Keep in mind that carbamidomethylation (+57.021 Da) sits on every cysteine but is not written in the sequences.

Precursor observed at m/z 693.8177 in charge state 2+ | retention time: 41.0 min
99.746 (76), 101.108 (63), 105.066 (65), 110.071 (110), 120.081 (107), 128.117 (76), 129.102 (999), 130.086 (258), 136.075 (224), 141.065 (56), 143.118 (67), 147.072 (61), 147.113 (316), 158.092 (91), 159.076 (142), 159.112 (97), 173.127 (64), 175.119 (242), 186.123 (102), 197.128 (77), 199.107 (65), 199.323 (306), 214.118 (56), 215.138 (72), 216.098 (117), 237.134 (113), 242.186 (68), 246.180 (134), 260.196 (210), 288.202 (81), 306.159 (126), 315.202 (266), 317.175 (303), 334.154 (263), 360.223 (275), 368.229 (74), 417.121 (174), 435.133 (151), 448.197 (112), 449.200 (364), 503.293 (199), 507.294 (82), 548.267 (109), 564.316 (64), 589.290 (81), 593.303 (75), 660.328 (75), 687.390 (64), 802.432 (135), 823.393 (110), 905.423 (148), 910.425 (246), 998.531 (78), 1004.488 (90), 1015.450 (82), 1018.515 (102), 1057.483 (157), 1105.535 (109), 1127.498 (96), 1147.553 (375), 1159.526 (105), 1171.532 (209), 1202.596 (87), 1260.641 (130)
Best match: SQNFSTESSPFR
P(correct): 90%
Mods: none
Formula: C59H87N17O22
Calculated mass: 1385.6212 Da
Mass error: -0.2 ppm
Share of listed intensity explained: 12%
Protein match: Sjogrens syndrome scleroderma autoantigen 1 (A0A3Q0KGZ4)
Species: Schistosoma mansoni
Precursor neutral mass: 1385.621 Da
Residues the ladder does not order: S1-Q2, N3-F4, T6-E7, S8-F11
Peak assignments:
99.746 76 ?
101.108 63 ?
105.066 65 ?
110.071 110 ?
120.081 107 Imm-F
128.117 76 ?
129.102 999 ?
130.086 258 ?
136.075 224 ?
141.065 56 ?
143.118 67 ?
147.072 61 ?
147.113 316 ?
158.092 91 y1-NH3
159.076 142 ?
159.112 97 ?
173.127 64 ?
175.119 242 y1
186.123 102 ?
197.128 77 ?
199.107 65 ?
199.323 306 ?
214.118 56 ?
215.138 72 ?
216.098 117 b2
237.134 113 ?
242.186 68 ?
246.180 134 ?
260.196 210 ?
288.202 81 ?
306.159 126 ?
315.202 266 ?
317.175 303 ?
334.154 263 ?
360.223 275 ?
368.229 74 ?
417.121 174 ?
435.133 151 ?
448.197 112 ?
449.200 364 ?
503.293 199 ?
507.294 82 ?
548.267 109 ?
564.316 64 ?
589.290 81 ?
593.303 75 y5
660.328 75 ?
687.390 64 ?
802.432 135 ?
823.393 110 y7
905.423 148 ?
910.425 246 y8
998.531 78 ?
1004.488 90 ?
1015.450 82 ?
1018.515 102 ?
1057.483 157 ?
1105.535 109 ?
1127.498 96 ?
1147.553 375 ?
1159.526 105 ?
1171.532 209 y10
1202.596 87 ?
1260.641 130 ?

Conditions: The sample was sourced from Schistosoma mansoni. Digestion of the proteins employed trypsin. Instrument = Q Exactive HF.